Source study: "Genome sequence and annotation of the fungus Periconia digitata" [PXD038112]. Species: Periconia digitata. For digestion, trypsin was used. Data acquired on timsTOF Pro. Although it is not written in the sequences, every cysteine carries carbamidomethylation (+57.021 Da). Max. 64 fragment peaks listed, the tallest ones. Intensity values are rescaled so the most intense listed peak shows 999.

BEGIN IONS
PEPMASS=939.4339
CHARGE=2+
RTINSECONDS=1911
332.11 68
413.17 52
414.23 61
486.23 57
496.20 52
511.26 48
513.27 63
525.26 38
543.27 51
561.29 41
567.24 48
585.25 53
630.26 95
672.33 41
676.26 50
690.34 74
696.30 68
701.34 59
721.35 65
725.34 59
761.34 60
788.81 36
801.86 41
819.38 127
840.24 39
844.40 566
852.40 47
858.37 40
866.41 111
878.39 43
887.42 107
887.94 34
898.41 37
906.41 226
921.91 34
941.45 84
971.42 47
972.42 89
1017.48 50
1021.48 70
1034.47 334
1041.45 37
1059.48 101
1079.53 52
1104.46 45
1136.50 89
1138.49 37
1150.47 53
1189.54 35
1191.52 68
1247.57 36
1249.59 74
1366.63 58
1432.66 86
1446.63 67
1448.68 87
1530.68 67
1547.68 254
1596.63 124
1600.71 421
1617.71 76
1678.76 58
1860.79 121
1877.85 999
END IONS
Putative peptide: GTGVVEFESQPDAETAIQ
Chance of being right: 99%
Alternative assignments: -
Precursor error: -8.4 ppm | Explained intensity: 39% | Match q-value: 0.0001 | Organism: Periconia digitata | Stretches of unproven order: G1-V5, P11-A13, A16-Q18
Ion assignments: 413.17 (internal PDAE), 414.23 (b5), 543.27 (b6), 561.29 (y5), 585.25 (internal PDAETA), 672.33 (b7-H2O), 690.34 (b7), 819.38 (b8), 844.40 (y8), 906.41 (b9), 1034.47 (b10), 1059.48 (y10), 1446.63 (b14), 1547.68 (b15), 1600.71 (b16-H2O)